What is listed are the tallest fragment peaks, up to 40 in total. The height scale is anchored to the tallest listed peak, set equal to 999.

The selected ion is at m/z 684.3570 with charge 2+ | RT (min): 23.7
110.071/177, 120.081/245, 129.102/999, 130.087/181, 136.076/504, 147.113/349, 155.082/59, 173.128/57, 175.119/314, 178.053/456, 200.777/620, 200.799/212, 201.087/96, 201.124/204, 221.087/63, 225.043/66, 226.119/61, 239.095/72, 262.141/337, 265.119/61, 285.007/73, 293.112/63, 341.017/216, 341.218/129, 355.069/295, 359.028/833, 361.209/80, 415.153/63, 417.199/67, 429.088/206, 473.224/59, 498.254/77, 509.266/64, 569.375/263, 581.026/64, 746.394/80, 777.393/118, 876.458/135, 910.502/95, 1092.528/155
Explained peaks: {"147.11": "y1 +K", "262.14": "y2 +D", "361.21": "y3 +V", "777.39": "y7", "876.46": "y8 +V", "1092.53": "y10 +TD", "129.10": "y1-H2O", "130.09": "y1-NH3", "120.08": "immonium F"}
Top candidate: KFTDVSETVVDK
Conf.: 0.99
Modifications: none; Chemical formula: C60H98N14O22; Theoretical neutral mass: 1366.6980 Da; Cleavages seen: 6 of 11; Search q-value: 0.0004; Order taken from the database: K1-F2, T3-D4, S6-V9

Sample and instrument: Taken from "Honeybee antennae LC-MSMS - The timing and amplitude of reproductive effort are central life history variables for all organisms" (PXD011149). Species: Apis mellifera. Digest: trypsin. Acquired on Q Exactive.